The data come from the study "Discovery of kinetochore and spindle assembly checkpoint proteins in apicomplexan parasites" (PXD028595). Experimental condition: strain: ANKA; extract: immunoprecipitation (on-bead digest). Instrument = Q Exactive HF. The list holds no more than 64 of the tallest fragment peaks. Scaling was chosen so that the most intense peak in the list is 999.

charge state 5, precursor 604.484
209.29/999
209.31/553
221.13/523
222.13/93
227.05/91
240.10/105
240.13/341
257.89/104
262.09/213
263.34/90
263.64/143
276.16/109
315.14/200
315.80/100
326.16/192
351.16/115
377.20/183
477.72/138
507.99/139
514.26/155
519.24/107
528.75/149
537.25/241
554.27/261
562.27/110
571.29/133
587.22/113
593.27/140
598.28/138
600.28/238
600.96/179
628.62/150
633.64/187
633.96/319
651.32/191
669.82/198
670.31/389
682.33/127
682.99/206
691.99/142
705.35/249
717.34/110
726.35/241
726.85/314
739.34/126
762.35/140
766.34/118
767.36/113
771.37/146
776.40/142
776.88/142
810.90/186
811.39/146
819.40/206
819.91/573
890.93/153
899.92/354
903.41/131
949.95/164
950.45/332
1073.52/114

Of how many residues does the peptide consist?
Peptide length = 25 residues.

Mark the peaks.
276.16	y2
377.20	y3
514.26	y4
651.32	y5
326.16	y5^2
766.34	y6
903.41	y7
1073.52	y9
537.25	y9^2
670.31	y11^2
726.85	y12^2
776.40	y13^2
819.91	y14^2
899.92	y15^2
600.28	y15^3
950.45	y16^2
633.96	y16^3
682.99	y17^3
528.75	y9-NH3^2
593.27	y10-NH3^2
767.36	y13-H2O^2
810.90	y14-H2O^2
811.39	y14-NH3^2
890.93	y15-H2O^2
240.13	b2-H2O
554.27	b4-H2O
682.33	b5-H2O
739.34	b6-H2O
477.72	b8-H2O^2
262.09	internal-TC(cam)
315.14	internal-WQ
571.29	internal-KWQQ

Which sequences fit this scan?
EKWQQGNTFTC(cam)SVLHEGLHN(deam)HHTEK
How sure: 99%

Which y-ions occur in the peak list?
y2, y3, y4, y5, y6, y7, y9, y11, y12, y13, y14, y15, y16 and y17.

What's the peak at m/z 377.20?
m/z 377.20 = y3; the last 3 residues (TEK), charge 1+.